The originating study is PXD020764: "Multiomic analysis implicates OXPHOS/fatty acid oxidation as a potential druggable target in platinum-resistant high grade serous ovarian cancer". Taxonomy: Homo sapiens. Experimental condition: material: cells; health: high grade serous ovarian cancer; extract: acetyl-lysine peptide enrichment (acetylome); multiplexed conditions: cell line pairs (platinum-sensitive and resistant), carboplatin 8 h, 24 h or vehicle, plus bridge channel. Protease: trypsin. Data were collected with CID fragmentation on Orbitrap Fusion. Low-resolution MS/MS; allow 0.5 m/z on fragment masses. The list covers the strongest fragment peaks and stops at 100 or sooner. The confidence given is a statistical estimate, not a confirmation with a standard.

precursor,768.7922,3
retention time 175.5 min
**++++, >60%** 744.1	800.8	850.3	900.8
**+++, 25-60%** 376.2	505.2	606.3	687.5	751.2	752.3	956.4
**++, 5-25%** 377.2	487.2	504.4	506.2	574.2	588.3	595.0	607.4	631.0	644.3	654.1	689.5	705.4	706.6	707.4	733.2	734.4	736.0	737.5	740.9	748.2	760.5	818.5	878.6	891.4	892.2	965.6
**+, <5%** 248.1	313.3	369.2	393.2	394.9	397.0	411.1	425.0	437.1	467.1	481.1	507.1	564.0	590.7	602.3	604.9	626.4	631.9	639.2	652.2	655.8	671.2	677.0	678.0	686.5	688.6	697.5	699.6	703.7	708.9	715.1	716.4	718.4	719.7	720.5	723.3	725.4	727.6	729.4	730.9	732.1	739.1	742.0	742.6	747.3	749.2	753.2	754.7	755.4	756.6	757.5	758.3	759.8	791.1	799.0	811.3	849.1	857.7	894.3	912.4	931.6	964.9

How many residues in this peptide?
16 amino acid residues.

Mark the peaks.
y1+ = 376.2 | y1+ isotope = 377.2 | b1+ = 393.2 | y2+ = 505.2 | y3-H2O+ = 588.3 | y3+ = 606.3 | y3+ isotope = 607.4 | b9++ = 631.0 | b10++ = 687.5 | y4+ = 705.4 | y4+ isotope = 706.6 | b4+ = 718.4 | b11++ = 744.1 | b12++ = 800.8 | y5+ = 818.5 | b13++ = 850.3 | b14++ = 900.8 | y6+ = 931.6 | y15++ = 956.4

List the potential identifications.
[TMT6plex]-YIPDAMNLILLLVTEK[TMT6plex]
P(correct): 99%

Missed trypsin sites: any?
It has none.

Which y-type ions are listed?
y1, y2, y3, y4, y5, y6 and y15.

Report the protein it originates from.
Leucine-rich PPR motif-containing protein, mitochondrial (LRPPRC, P42704), residues 334 to 349.